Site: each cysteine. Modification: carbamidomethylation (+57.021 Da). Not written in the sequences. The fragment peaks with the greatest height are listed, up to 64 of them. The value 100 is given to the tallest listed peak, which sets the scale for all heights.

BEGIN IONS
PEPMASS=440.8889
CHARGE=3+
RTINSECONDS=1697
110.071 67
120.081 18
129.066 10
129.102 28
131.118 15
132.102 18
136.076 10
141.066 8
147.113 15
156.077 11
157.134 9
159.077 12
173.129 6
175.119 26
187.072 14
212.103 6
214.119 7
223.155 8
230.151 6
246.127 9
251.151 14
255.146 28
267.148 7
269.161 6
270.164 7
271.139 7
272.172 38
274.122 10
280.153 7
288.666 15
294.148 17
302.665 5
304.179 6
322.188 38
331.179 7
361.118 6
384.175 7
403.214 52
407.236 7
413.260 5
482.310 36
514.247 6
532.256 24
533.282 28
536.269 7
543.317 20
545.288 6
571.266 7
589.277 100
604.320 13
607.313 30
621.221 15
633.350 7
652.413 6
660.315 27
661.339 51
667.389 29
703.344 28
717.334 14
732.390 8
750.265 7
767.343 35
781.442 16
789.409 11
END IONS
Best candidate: ALHPNAGAGEMPR (prob. 0.99)
PTMs: none; Elemental formula: C55H89N19O17S; Calculated mass: 1319.6405 Da; Precursor error: +3.3 ppm; Share of listed intensity explained: 59%; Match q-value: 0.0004; Protein match: Aminopeptidase (enpep, B8JIB4); Position in protein: 909-921; Organism: Danio rerio; Precursor neutral mass: 1319.645 Da; Order taken from the database: A1-H3, P4-N5
Assigned peaks:
y1 175.119
y2 272.172
y3 403.214
y4 532.256
y5 589.277
y6 660.315
y7 717.334
b3 322.188
b5 533.282
b5(2+) 267.148
b6 604.320
b6(2+) 302.665
b7 661.339
b7(2+) 331.179
b8 732.390
b9 789.409
y2-17 255.146
y4-18 514.247
y5-18 571.266
b3-18 304.179
b6-17(2+) 294.148
a2 157.134
a7 633.350
internal AG 129.066
internal GE-28 159.077
internal GE 187.072
internal PN 212.103
internal LH-28 223.155
internal LH 251.151
imm. H 110.071

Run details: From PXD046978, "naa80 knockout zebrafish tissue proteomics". The sample was obtained from Danio rerio. Tissue lysis in NP-40 buffer, reduction/alkylation, protein aggregation capture on magnetic beads, trypsin/LysC digestion, C18 desalting; nanoLC 50 cm C18, 195 min gradient, Orbitrap Exploris 480 DDA Top15 HCD. Conditions of this sample: material: gut; genotype: wild type. Digest: trypsin. Setup: Orbitrap Exploris 480, HCD.